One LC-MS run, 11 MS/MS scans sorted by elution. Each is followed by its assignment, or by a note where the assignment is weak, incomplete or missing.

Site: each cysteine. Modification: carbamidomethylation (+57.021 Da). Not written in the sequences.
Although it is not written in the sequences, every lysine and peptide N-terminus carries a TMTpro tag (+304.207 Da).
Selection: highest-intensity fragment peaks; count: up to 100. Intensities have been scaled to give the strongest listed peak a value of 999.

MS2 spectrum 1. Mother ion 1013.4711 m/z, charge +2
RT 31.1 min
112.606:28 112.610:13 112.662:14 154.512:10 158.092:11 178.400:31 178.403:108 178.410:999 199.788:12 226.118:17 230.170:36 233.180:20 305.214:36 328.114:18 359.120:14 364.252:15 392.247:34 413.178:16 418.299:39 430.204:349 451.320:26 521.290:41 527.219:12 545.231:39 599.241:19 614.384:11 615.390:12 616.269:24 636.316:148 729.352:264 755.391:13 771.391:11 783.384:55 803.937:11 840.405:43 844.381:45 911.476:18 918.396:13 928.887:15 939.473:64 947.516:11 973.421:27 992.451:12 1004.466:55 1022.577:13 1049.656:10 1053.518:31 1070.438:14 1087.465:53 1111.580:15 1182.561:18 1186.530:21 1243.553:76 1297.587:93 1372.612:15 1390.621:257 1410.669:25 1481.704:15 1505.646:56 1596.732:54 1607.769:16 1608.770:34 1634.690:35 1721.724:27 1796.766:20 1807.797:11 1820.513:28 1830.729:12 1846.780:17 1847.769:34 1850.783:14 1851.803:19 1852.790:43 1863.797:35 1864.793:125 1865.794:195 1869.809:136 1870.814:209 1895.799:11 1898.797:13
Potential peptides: {"SEDFGVNEDLADSD[Dehydrated]AR": "55%", "SEDFGVNEDLADS[Dehydrated]DAR": "35%"}
The fragments leave the site open.
Precursor neutral mass: 2024.928 Da
Peaks accounted for (first sequence):
y(4): 430.204
y(7): 729.352
y(13): 1390.621
b(3): 636.316
b(9): 1297.587
y(12): 1243.553
b(6): 939.473
y(14): 1505.646
p-H2O²⁺: 1004.466
b(4): 783.384
b(12): 1596.732
y(10): 1087.465
y(8): 844.381
b(5): 840.405
b(2): 521.290
y(5): 545.231
cleaved tag: 305.214
y(15): 1634.690
b(1): 392.247
b(7): 1053.518
y(9): 973.421
b(10): 1410.669
y(6): 616.269
y(11): 1186.530
b(15): 1851.803
y(6)-NH3: 599.241
a(6): 911.476
b(8): 1182.561
y(4)-NH3: 413.178
y(13)-H2O: 1372.612
b(11): 1481.704
a(1): 364.252
y(10)-NH3: 1070.438
int. NED: 359.120
a(4): 755.391
y(5)-H2O: 527.219
y(1)-NH3: 158.092

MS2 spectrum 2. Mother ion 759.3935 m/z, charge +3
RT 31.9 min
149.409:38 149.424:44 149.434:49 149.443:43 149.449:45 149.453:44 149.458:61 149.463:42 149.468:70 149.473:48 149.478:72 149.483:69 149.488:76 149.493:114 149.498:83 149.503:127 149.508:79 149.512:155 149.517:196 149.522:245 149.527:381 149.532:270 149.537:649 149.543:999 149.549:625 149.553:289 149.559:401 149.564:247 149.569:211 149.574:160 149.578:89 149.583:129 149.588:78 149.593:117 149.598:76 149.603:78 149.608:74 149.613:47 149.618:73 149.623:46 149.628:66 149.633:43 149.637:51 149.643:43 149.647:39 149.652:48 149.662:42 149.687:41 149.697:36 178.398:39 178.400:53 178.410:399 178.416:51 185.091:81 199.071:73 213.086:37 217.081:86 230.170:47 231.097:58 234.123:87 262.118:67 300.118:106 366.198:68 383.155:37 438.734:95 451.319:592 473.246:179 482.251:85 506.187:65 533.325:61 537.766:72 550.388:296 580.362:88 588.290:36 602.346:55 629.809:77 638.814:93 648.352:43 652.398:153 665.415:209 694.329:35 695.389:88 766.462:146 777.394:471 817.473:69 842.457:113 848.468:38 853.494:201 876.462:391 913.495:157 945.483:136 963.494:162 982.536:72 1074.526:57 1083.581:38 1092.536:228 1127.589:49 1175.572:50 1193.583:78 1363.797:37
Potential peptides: {"DLS[Formyl]EVSETTESTDVK": "90%"}
Chemical formula: C83[13C]14H160N18[15N]4O39; Mass error: +1.0 ppm; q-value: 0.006; Precursor neutral mass: 2275.159 Da; Residues whose order the peaks leave open: D1-L2
Peaks accounted for:
y(1): 451.319
b(4): 777.394
b(5): 876.462
y(2): 550.388
b(7): 1092.536
y(3): 665.415
y(5): 853.494
b(6): 963.494
y(4): 766.462
b(6)-H2O: 945.483
b(8): 1193.583
y(6): 982.536
b(2): 533.325
b(7)-H2O: 1074.526
b(8)-H2O: 1175.572
b(3): 648.352
y(7): 1083.581
a(5): 848.468

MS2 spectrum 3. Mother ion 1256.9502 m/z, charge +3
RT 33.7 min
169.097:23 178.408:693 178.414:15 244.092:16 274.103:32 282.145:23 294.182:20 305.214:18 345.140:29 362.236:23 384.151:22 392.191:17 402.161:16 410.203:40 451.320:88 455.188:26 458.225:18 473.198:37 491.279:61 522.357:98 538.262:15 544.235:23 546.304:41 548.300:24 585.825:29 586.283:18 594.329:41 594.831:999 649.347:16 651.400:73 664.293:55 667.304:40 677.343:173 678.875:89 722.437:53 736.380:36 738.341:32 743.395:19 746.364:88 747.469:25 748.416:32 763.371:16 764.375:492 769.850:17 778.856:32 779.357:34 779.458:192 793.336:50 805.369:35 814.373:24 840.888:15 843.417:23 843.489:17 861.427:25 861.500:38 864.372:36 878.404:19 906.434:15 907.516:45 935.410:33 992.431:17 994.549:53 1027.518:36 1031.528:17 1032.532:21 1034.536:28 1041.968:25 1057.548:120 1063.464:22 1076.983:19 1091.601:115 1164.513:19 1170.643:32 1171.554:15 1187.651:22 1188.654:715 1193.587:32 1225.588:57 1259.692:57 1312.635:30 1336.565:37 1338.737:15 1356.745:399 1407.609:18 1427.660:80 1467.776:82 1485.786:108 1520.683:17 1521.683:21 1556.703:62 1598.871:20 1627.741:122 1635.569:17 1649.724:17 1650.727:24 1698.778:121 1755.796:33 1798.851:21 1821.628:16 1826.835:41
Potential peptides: {"GEGESPPVN[Ammonia-loss]GTDEAAGATGDAIEPAPPSQGAEAK": "70%"}
Precursor neutral mass: 3767.829 Da
Peaks accounted for:
y(9)²⁺: 594.831
y(9): 1188.654
b(5): 764.375
y(11): 1356.745
y(5): 779.458
b(4): 677.343
b(14): 1627.741
b(15): 1698.778
b(8): 1057.548
y(8): 1091.601
y(12): 1485.786
y(2): 522.357
y(11)²⁺: 678.875
y(1): 451.320
b(5)-H2O: 746.364
y(12)-H2O: 1467.776
b(12): 1427.660
y(3): 651.400
b(13): 1556.703
b(2): 491.279
y(10): 1259.692
y(7): 994.549
y(4): 722.437
y(6): 907.516
b(17): 1826.835
y(8)²⁺: 546.304
int. PPSQ: 410.203
a(5): 736.380
y(19)-NH3²⁺: 1027.518
b(16): 1755.796
int. GES: 274.103
y(9)-H2O: 1170.643
b(11): 1312.635
int. ATGD: 345.140
y(9)-H2O²⁺: 585.825
b(6): 861.427
b(3): 548.300
int. SPP: 282.145
int. PA: 169.097
b(6)-H2O: 843.417
b(1): 362.236
a(17): 1798.851
y(13): 1598.871
int. PPV: 294.182
y(12)²⁺: 743.395
cleaved tag: 305.214
int. GDA: 244.092
a(4): 649.347
int. PPSQGA: 538.262
y(11)-H2O: 1338.737

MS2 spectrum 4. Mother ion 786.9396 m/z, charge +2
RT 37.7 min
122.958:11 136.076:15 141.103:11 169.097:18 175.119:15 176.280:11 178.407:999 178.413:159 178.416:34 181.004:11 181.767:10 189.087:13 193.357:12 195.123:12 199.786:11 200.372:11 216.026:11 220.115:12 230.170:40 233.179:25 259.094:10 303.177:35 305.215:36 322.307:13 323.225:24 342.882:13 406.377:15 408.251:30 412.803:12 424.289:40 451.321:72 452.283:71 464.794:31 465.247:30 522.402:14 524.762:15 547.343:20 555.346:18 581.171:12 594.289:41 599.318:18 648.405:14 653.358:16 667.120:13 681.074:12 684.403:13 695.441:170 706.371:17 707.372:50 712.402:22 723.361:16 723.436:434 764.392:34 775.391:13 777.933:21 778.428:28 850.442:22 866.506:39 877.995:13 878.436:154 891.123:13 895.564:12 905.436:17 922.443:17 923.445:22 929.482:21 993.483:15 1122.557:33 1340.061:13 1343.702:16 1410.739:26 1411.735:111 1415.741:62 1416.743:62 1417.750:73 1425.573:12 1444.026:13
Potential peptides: {"CELGNPFK": "98%"}
Chemical formula: C58[13C]14H115N13[15N]4O19S; Mass error: +1.2 ppm; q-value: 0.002; Precursor neutral mass: 1571.865 Da; Residues whose order the peaks leave open: P6-F7
Peaks accounted for:
y(3): 695.441
b(5): 878.436
y(1): 451.321
b(3): 707.372
b(2): 594.289
y(5): 866.506
cleaved tag: 305.215
b(4): 764.392
b(7): 1122.557
b(1): 465.247
p-NH3²⁺: 778.428
a(5): 850.442
p-H2O²⁺: 777.933

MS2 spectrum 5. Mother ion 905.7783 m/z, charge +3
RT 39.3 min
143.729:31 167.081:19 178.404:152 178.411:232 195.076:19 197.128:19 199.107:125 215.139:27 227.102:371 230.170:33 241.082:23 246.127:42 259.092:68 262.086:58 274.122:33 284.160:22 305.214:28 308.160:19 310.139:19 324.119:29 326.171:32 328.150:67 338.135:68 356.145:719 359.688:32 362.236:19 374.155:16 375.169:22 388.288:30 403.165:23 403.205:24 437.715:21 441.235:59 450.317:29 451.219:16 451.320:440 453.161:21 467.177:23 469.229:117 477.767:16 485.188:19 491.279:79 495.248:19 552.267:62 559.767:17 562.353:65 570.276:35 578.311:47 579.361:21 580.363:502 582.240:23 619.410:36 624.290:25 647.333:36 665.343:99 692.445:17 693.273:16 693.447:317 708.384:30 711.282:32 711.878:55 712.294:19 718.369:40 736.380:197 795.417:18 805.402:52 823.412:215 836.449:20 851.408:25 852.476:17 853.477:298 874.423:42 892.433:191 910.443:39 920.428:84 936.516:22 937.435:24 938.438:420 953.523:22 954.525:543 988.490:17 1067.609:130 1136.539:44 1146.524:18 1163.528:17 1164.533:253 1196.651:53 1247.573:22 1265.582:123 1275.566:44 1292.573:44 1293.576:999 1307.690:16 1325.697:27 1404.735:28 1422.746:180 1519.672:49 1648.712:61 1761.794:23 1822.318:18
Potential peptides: {"GESSASS[Formyl]PEEPEEITCLEK": "90%"}
Chemical formula: C101[13C]14H185N23[15N]4O45S; Mass error: +1.5 ppm; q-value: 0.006; Precursor neutral mass: 2714.313 Da; Residues whose order the peaks leave open: P8-E9
Peaks accounted for:
b(10): 1293.576
int. PEE: 356.145
y(5): 954.525
y(2): 580.363
y(1): 451.320
b(7): 938.438
int. PE: 227.102
y(3): 693.447
y(4): 853.477
b(9): 1164.533
b(6): 823.412
b(5): 736.380
y(9): 1422.746
y(6): 1067.609
int. PE-CO: 199.107
a(10): 1265.582
int. PEEI: 469.229
b(4): 665.343
b(7)-H2O: 920.428
b(2): 491.279
int. PEE-H2O: 338.135
int. EE: 259.092
y(2)-H2O: 562.353
b(13): 1648.712
int. TC: 262.086
y(9)²⁺: 711.878
y(7): 1196.651
b(6)-H2O: 805.402
b(12): 1519.672
b(3): 578.311
a(9): 1136.539
b(10)-H2O: 1275.566
int. CL-CO: 246.127
b(5)-H2O: 718.369
a(7): 910.443
b(4)-H2O: 647.333
int. PEEIT: 570.276
int. CL: 274.122
int. PEEPEE: 711.282
a(5): 708.384
y(9)-H2O: 1404.735
cleaved tag: 305.214
int. IT: 215.139
y(8): 1325.697
int. EE-H2O: 241.082
int. PEEPE: 582.240
int. CLE: 403.165
b(14): 1761.794
y(5)-H2O: 936.516
int. ITC: 375.169
y(4)-NH3: 836.449
b(1): 362.236
int. IT-H2O: 197.128
int. EEPE: 485.188
a(6): 795.417
b(9)-H2O: 1146.524
y(5)²⁺: 477.767
y(8)-H2O: 1307.690

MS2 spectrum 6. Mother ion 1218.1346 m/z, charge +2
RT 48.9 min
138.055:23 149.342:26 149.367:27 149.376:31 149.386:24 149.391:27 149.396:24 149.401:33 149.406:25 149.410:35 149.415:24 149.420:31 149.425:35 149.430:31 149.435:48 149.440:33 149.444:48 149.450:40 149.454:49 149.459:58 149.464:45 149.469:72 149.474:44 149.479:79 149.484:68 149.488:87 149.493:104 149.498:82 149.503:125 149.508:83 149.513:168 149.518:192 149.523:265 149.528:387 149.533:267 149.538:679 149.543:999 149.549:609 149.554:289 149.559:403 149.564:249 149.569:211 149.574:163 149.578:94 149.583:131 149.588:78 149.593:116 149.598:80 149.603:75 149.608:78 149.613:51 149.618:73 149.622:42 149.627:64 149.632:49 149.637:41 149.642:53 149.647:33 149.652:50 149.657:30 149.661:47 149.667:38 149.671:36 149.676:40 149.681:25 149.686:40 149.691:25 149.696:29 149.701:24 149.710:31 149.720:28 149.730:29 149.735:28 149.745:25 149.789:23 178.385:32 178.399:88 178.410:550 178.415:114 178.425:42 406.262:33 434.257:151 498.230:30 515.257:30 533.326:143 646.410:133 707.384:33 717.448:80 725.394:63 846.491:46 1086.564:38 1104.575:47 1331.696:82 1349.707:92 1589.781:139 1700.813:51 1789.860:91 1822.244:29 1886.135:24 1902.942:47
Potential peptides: {"EVIAEEEPPT[Dehydrated]VTEPLPENR": "15%", "EVIAEEEPPTVT[Dehydrated]EPLPENR": "15%", "EVIAEEEPPTVTE[Dehydrated]PLPENR": "5%"}
The fragments leave the site open.
Precursor neutral mass: 2434.255 Da
Peaks accounted for (first sequence):
b(1): 434.257
b(2): 533.326
y(14): 1589.781
b(3): 646.410
y(16): 1789.860
y(12): 1331.696
b(4): 717.448
y(6): 725.394
y(15)-H2O: 1700.813
b(7): 1104.575
y(17): 1902.942
b(5): 846.491
b(7)-H2O: 1086.564
a(1): 406.262
y(6)-H2O: 707.384
y(4)-NH3: 498.230
y(4): 515.257

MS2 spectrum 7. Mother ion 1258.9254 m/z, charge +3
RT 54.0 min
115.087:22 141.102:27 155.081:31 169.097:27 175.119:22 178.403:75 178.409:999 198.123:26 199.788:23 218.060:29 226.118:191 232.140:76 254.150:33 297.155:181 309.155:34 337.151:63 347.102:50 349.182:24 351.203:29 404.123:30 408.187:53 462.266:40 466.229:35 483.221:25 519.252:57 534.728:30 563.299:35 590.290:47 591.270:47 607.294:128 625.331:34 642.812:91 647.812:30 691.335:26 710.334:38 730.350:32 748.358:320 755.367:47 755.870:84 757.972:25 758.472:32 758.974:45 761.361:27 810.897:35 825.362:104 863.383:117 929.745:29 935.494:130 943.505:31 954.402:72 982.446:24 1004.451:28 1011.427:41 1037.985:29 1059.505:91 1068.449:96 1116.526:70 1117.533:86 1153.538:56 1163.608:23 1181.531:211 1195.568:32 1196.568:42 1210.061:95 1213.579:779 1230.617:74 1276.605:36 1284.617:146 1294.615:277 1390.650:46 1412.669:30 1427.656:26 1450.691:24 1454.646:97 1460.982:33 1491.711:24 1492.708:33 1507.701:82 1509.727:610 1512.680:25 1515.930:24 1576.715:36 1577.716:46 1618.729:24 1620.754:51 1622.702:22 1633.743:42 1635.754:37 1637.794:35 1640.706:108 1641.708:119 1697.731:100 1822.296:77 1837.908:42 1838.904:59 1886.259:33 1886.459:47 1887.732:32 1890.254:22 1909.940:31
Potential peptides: {"EEM[Oxidation]DEGGLLCGEGPAASLQPQAPGPVDGTASAEGR via the M+1 peak": "99%"}
Chemical formula: C149[13C]7H250N42[15N]2O60S2; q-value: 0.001; Precursor neutral mass: 3773.754 Da (M+1 peak); Residues whose order the peaks leave open: E1-E2, G11-E12, P14-A16, S17-L18, P25-V26, S31-E33
Peaks accounted for:
y(13): 1213.579
y(16): 1509.727
y(8): 748.358
b(9): 1294.615
b(8): 1181.531
int. QP: 226.118
int. PQA: 297.155
y(14): 1284.617
y(13)²⁺: 607.294
b(12) isotope: 1641.708
y(9): 863.383
b(12): 1640.706
b(4): 825.362
b(13): 1697.731
b(10): 1454.646
b(7): 1068.449
y(11): 1059.505
y(14)²⁺: 642.812
b(8)-CH4SO: 1117.533
y(16)²⁺ isotope: 755.870
y(2): 232.140
b(9)-CH4SO: 1230.617
b(5): 954.402
y(12): 1116.526
y(19) isotope: 1838.904
y(5): 519.252
a(8): 1153.538
y(17)-NH3: 1620.754
int. CGE: 347.102
y(6): 590.290
y(16)²⁺: 755.367
b(10)-CH4SO: 1390.650
b(12)-CH4SO isotope: 1577.716
y(13)-H2O isotope: 1196.568
y(19): 1837.908
b(13)-CH4SO: 1633.743
b(6): 1011.427
b(3): 710.334
b(9)-H2O: 1276.605
b(12)-CH4SO: 1576.715
int. PGPVD: 466.229
y(17): 1637.794
b(2): 563.299
int. GPV: 254.150
y(16)-NH3: 1492.708
y(8)-H2O: 730.350
y(13)-H2O: 1195.568
int. GP: 155.081
y(15): 1412.669
int. CGEG: 404.123
int. PGPV: 351.203
int. CG: 218.060
b(7)-CH4SO: 1004.451
int. PA: 169.097
b(4)-CH4SO: 761.361
int. PA-CO: 141.102
y(7): 691.335
int. QP-CO: 198.123
y(16)-H2O: 1491.711
b(12)-H2O: 1622.702
y(1): 175.119

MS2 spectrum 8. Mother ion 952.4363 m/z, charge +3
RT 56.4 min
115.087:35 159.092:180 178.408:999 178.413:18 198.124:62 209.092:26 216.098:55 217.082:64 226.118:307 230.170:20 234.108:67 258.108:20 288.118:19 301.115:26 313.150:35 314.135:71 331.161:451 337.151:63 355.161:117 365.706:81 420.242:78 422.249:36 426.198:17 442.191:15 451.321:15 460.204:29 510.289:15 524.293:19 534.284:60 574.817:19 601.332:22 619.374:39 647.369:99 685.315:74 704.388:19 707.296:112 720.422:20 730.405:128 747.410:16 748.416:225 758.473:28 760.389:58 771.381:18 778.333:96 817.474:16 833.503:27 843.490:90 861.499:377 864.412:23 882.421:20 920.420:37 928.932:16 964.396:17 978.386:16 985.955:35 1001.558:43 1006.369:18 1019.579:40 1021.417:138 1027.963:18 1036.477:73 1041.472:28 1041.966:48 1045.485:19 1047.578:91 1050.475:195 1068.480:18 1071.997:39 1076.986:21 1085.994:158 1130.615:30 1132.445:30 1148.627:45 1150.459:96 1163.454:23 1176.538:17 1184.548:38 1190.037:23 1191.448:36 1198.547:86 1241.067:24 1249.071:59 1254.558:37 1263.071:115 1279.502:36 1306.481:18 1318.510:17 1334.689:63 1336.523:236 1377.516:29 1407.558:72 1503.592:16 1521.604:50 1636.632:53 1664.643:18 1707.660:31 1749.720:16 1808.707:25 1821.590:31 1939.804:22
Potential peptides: none found
Precursor neutral mass: 2854.287 Da

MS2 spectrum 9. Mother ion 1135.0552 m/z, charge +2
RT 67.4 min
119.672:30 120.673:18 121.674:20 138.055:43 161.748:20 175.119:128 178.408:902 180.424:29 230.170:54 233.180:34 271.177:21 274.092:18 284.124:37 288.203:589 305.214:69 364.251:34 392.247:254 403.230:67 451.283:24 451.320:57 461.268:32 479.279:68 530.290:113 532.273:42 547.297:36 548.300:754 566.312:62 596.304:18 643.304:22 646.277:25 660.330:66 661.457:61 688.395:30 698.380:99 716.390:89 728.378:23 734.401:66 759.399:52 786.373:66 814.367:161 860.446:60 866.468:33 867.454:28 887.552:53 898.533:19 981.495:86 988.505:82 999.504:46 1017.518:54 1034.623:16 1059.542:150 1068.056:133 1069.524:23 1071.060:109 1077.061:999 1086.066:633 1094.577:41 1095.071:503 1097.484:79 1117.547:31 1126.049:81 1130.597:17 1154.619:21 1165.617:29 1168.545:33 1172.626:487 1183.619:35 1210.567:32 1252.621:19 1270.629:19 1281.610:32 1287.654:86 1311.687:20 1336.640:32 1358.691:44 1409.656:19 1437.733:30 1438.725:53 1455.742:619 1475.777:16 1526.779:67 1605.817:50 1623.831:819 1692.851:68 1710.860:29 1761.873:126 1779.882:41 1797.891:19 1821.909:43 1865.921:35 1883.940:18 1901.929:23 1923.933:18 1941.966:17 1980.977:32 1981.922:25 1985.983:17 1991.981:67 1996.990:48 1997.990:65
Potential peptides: {"SSS[Phospho]PAPADIAQTVQEDLR": "99%"}
Chemical formula: C86[13C]7H155N24[15N]2O37P; Mass error: -0.1 ppm; Precursor neutral mass: 2268.096 Da; Residues whose order the peaks leave open: none
Peaks accounted for:
y(15): 1623.831
b(3)-H3PO4: 548.300
p-H3PO4²⁺: 1086.066
y(13): 1455.742
y(2): 288.203
y(10): 1172.626
b(1): 392.247
b(5): 814.367
y(9): 1059.542
y(1): 175.119
b(5)-H3PO4: 716.390
y(11): 1287.654
y(8): 988.505
p-H2O²⁺: 1126.049
b(8): 1097.484
cleaved tag: 305.214
y(16)-H3PO4: 1692.851
b(2): 479.279
y(14): 1526.779
y(3): 403.230
a(5): 786.373
y(5): 660.330
y(7): 860.446
y(13)-NH3: 1438.725
y(6): 759.399
y(15)-H2O: 1605.817
b(8)-H3PO4: 999.504
y(12): 1358.691
y(4): 532.273
y(17)-H3PO4: 1779.882
int. PAD: 284.124
b(10)-H3PO4: 1183.619
a(1): 364.251
b(9): 1210.567
b(10): 1281.610
b(2)-H2O: 461.268
y(13)-H2O: 1437.733
b(16): 1981.922
b(3): 646.277
a(2): 451.283
y(13)²⁺: 728.378
y(5)-NH3: 643.304
y(10)-H2O: 1154.619
y(2)-NH3: 271.177
b(11)-H3PO4: 1311.687
b(11): 1409.656
y(11)-NH3: 1270.629
b(16)-H3PO4: 1883.940
int. PADIAQ: 596.304

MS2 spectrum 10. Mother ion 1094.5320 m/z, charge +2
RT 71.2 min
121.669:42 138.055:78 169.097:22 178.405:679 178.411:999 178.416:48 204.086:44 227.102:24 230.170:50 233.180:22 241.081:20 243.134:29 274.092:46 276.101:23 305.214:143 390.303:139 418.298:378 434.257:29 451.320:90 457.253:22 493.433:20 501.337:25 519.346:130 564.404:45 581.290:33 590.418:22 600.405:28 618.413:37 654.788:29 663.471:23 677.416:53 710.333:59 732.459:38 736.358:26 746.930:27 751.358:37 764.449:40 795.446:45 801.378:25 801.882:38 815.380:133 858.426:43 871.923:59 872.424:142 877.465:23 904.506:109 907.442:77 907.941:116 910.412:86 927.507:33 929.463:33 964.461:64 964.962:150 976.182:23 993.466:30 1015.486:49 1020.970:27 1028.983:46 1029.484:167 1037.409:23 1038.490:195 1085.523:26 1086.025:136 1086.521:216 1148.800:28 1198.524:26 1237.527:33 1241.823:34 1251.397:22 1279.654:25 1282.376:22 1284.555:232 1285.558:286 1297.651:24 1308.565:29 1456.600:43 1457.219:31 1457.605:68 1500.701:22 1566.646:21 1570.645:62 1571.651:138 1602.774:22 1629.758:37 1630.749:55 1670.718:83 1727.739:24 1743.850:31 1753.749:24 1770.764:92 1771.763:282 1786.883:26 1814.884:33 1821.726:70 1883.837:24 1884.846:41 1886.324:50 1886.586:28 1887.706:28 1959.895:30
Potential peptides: {"ITVNGDSSAEAEELANEI and a sodium ion in place of a proton (+21.982 Da), position not fixed by the fragments": "40%"}
Precursor neutral mass: 2187.049 Da
Peaks accounted for:
b(1): 418.298
y(12) isotope: 1285.558
y(12): 1284.555
p-NH3²⁺ isotope: 1086.521
cleaved tag: 305.214
a(1): 390.303
p-NH3²⁺: 1086.025
b(2): 519.346
b(6): 904.506
y(17): 1770.764
y(8): 910.412
y(14) isotope: 1457.605
y(15): 1570.645
y(6): 710.333
y(14): 1456.600
b(4): 732.459
b(3): 618.413
y(5): 581.290
b(3)-H2O: 600.405
p-H2O²⁺: 1085.523
b(2)-H2O: 501.337
y(17)-NH3: 1753.749
a(3): 590.418

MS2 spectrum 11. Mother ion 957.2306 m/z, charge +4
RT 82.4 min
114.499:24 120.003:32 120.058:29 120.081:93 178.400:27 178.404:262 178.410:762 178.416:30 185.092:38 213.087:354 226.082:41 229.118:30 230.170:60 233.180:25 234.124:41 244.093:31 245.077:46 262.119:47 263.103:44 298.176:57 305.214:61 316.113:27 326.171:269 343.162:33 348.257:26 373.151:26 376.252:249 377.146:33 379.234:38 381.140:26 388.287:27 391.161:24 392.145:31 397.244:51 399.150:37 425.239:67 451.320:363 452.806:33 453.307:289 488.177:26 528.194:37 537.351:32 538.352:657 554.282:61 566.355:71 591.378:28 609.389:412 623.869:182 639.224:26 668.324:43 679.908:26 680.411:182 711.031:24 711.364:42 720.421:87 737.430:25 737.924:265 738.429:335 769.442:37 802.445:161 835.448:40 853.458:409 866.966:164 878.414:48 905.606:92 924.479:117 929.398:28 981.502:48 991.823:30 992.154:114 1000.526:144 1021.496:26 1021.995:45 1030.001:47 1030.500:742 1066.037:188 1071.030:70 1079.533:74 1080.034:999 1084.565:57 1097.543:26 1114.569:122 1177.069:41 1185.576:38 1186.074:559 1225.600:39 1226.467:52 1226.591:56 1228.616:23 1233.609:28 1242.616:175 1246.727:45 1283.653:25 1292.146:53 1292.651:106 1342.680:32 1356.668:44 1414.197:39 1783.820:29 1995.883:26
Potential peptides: {"APKPEDIDEEDDD[Dehydrated]VPDLVENFDEASK": "45%", "APKPEDIDEEDD[Dehydrated]DVPDLVENFDEASK": "40%"}
The fragments leave the site open.
Precursor neutral mass: 3824.893 Da
Peaks accounted for (first sequence):
b(14)²⁺: 1080.034
b(13)²⁺: 1030.500
y(2): 538.352
b(16)²⁺: 1186.074
y(3): 609.389
y(5): 853.458
y(1): 451.320
int. PD: 213.087
y(4): 738.429
b(3)²⁺: 453.307
int. PDL: 326.171
b(8)²⁺: 737.924
b(1): 376.252
b(6)²⁺: 623.869
b(7)²⁺: 680.411
b(17)²⁺: 1242.616
b(10)²⁺: 866.966
b(9)²⁺: 802.445
y(6): 1000.526
y(7): 1114.569
b(11)²⁺: 924.479
b(18)²⁺ isotope: 1292.651
Imm-F: 120.081
b(3): 905.606
y(4)-H2O: 720.421
b(5)²⁺: 566.355
b(14)-H2O²⁺: 1071.030
int. VPDL: 425.239
int. PDLVE: 554.282
cleaved tag: 305.214
y(8)-NH3: 1226.591
b(18)²⁺: 1292.146
int. NF: 262.119
int. ED: 245.077
b(6): 1246.727
b(13)-NH3²⁺: 1021.995
int. FD: 263.103
b(19)²⁺: 1356.668
int. PDLVEN: 668.324
b(16)-H2O²⁺: 1177.069
int. NF-CO: 234.124
int. EN-H2O: 226.082
y(5)-H2O: 835.448
y(8)-H2O: 1225.600
int. PD-CO: 185.092
int. NFD: 377.146
int. VEN: 343.162
y(9): 1342.680
int. FDE: 392.145
int. EN: 244.093
int. DI: 229.118
b(17)-H2O²⁺: 1233.609
y(3)-H2O: 591.378
int. DEA: 316.113
b(13)-H2O²⁺: 1021.496
y(7)-NH3: 1097.543
int. ENF-H2O: 373.151
a(1): 348.257
int. ENF: 391.161

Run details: The biological source of the sample is Homo sapiens. Sample conditions: strain: HCT116; material: cell lysate; extract: soluble fraction after 48-58 °C heat gradient; multiplexed treatments: water control, O-acetyl-ADP-ribose, ADP-ribose, nicotinamide, NAD, AMP (1 mM each). The sample was digested using trypsin. Which instrument and fragmentation? Orbitrap Fusion Lumos and HCD.